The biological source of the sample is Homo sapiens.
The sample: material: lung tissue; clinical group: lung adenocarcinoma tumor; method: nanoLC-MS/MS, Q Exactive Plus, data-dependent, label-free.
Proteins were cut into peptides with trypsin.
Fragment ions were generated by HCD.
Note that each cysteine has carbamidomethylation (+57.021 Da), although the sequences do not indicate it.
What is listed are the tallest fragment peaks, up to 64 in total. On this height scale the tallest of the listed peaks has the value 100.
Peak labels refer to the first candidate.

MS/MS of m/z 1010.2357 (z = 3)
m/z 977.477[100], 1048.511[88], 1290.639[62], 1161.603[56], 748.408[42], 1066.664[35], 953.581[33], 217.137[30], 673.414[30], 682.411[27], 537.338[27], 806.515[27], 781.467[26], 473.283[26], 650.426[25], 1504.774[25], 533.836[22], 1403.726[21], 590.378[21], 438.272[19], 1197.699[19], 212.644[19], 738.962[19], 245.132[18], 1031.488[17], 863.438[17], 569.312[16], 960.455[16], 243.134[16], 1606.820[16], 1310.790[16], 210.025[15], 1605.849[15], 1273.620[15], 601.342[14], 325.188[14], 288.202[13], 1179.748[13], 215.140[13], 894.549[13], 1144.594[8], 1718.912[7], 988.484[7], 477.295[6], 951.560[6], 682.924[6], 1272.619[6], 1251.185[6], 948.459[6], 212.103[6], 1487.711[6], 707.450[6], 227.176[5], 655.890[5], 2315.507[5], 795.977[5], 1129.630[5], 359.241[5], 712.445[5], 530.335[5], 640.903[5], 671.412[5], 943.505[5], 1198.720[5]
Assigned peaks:
288.202 y2 +LR
359.241 y3 +A
473.283 y4 +N
601.342 y5 +Q
748.408 y6 +F
863.438 y7 +D
977.477 y8 +N
1048.511 y9 +A
1161.603 y10 +L
1290.639 y11 +E
1403.726 y12 +L
1504.774 y13 +T
1718.912 y15 +IT
245.132 b2 +ML
569.312 b6
781.467 b8 +LV
894.549 b9 +L
951.560 b10 +G
1197.699 b12 +VF
1310.790 b13 +I
960.455 y8-NH3
1031.488 y9-NH3
1272.619 y11-H2O
1273.620 y11-NH3
217.137 a2
212.103 internal PGG
215.140 internal IT
227.176 internal LL
243.134 internal LE
325.188 internal LPGG
438.272 internal PGGLL
537.338 internal PGGLLV
Rank 1: MLPGGLLVLGVFIITTLELANDFQNALR (99%)
Intensity explained: 65% | Cleavages seen: 19 of 27 | Protein: Protein odr-4 homolog (ODR4, Q5SWX8) | Protein's organism: Homo sapiens | Residues whose order the peaks leave open: M1-L2, P3-L6, L7-V8, V11-F12, I14-T15, L27-R28